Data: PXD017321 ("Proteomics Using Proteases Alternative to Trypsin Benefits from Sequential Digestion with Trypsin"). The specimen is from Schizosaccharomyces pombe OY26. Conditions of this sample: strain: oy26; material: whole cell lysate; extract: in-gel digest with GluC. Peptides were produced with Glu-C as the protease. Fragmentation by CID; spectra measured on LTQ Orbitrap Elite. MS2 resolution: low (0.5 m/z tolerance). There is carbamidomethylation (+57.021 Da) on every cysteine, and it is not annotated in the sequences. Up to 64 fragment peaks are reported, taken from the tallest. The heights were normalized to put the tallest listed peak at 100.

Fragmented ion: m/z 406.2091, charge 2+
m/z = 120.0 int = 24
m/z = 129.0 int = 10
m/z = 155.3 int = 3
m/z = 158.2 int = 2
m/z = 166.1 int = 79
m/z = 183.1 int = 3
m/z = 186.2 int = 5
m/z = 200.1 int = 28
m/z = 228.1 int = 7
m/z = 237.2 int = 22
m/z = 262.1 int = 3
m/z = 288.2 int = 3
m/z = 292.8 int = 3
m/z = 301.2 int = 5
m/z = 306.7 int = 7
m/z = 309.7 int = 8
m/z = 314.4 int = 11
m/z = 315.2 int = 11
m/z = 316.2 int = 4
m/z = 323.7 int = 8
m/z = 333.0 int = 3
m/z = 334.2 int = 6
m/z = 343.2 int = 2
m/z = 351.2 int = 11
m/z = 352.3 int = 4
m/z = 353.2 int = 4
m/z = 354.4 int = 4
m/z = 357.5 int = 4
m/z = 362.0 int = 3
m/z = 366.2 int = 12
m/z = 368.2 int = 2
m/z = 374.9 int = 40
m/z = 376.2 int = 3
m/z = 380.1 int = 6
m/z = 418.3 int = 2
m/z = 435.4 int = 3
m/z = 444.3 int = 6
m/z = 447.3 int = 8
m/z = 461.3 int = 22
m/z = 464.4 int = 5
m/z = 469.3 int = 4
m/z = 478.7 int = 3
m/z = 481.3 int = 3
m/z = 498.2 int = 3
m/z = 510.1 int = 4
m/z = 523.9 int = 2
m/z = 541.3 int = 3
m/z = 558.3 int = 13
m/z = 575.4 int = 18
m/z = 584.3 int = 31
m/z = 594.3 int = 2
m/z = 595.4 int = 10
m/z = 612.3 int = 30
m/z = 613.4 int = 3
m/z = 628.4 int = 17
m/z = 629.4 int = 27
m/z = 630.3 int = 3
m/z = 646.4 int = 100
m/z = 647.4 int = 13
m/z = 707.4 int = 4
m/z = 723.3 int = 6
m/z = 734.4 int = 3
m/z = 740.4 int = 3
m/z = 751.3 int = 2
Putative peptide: AKNFNAF (0.99)
Formula: C38H54N10O10; Precursor mass error: +1.5 ppm; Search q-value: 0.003; Source protein: Large ribosomal subunit protein eL13 (rpl13, O74175); Location: 170-176; Neutral mass: 810.404 Da; Peptide ends: one end was not made by the enzyme
Marked peaks: 166.1: y1, 237.2: y2, 351.2: y3, 498.2: y4, 612.3: y5, 740.4: y6, 200.1: b2, 461.3: b4, 575.4: b5, 646.4: b6, 334.2: y3-NH3, 481.3: y4-NH3, 594.3: y5-H2O, 595.4: y5-NH3, 723.3: y6-NH3, 183.1: b2-NH3, 444.3: b4-NH3, 558.3: b5-NH3, 628.4: b6-H2O, 629.4: b6-NH3, 120.0: immonium F, 613.4: y5 13C, 630.3: b6-NH3 13C, 647.4: b6 13C